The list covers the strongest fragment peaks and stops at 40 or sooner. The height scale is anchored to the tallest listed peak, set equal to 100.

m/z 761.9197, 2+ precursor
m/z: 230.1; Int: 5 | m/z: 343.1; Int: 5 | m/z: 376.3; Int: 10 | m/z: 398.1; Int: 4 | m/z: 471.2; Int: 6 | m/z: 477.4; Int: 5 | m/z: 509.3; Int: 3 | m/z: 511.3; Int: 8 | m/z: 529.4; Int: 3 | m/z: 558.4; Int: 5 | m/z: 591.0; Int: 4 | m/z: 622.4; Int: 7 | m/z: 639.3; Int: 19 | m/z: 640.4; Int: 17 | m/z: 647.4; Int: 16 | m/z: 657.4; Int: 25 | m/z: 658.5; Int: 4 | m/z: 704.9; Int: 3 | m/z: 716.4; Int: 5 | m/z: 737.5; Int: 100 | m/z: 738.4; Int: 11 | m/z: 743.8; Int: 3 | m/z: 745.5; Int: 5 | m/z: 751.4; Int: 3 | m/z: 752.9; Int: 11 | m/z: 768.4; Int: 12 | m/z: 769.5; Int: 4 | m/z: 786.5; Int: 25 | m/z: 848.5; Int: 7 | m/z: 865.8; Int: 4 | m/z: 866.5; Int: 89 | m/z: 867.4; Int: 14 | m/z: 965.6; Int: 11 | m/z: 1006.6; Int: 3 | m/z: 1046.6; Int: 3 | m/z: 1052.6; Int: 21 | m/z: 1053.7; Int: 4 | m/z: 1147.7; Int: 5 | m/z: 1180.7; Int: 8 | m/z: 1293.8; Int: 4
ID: TQIQSVEPYTK[TMT6plex], high, 99%
Mods: a TMT 6/10/11-plex tag on K11
Formula: C65[13C]4H112N15[15N]O22
Calculated mass: 1521.8242 Da
Share of listed intensity explained: 87%
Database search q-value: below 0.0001
Protein match: Signal transducer and activator of transcription 3 (STAT3, P40763)
Protein positions: 632-642
Organism: Homo sapiens
Precursor neutral mass: 1521.825 Da
Residues the ladder does not order: T1-Q2, P8-Y9
Peak assignments:
m/z: 230.1; Int: 5 (b2) | m/z: 343.1; Int: 5 (b3) | m/z: 376.3; Int: 10 (y1) | m/z: 398.1; Int: 4 (none) | m/z: 471.2; Int: 6 (b4) | m/z: 477.4; Int: 5 (y2) | m/z: 509.3; Int: 3 (none) | m/z: 511.3; Int: 8 (none) | m/z: 529.4; Int: 3 (none) | m/z: 558.4; Int: 5 (b5) | m/z: 591.0; Int: 4 (y8^2) | m/z: 622.4; Int: 7 (y3-H2O) | m/z: 639.3; Int: 19 (b6-H2O) | m/z: 640.4; Int: 17 (none) | m/z: 647.4; Int: 16 (y9^2) | m/z: 657.4; Int: 25 (b6) | m/z: 658.5; Int: 4 (b6 iso1) | m/z: 704.9; Int: 3 (none) | m/z: 716.4; Int: 5 (none) | m/z: 737.5; Int: 100 (y4) | m/z: 738.4; Int: 11 (y4 iso1) | m/z: 743.8; Int: 3 (none) | m/z: 745.5; Int: 5 (none) | m/z: 751.4; Int: 3 (none) | m/z: 752.9; Int: 11 (prec-H2O^2) | m/z: 768.4; Int: 12 (b7-H2O) | m/z: 769.5; Int: 4 (none) | m/z: 786.5; Int: 25 (b7) | m/z: 848.5; Int: 7 (y5-H2O) | m/z: 865.8; Int: 4 (none) | m/z: 866.5; Int: 89 (y5) | m/z: 867.4; Int: 14 (y5 iso1) | m/z: 965.6; Int: 11 (y6) | m/z: 1006.6; Int: 3 (none) | m/z: 1046.6; Int: 3 (b9) | m/z: 1052.6; Int: 21 (y7) | m/z: 1053.7; Int: 4 (y7 iso1) | m/z: 1147.7; Int: 5 (b10) | m/z: 1180.7; Int: 8 (y8) | m/z: 1293.8; Int: 4 (y9)

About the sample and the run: The biological source of the sample is Homo sapiens. The enzyme used for digestion was trypsin. Precursors were fragmented using CID; instrument: Orbitrap Fusion Lumos. Fragment masses are of low resolution, good to about 0.5 m/z.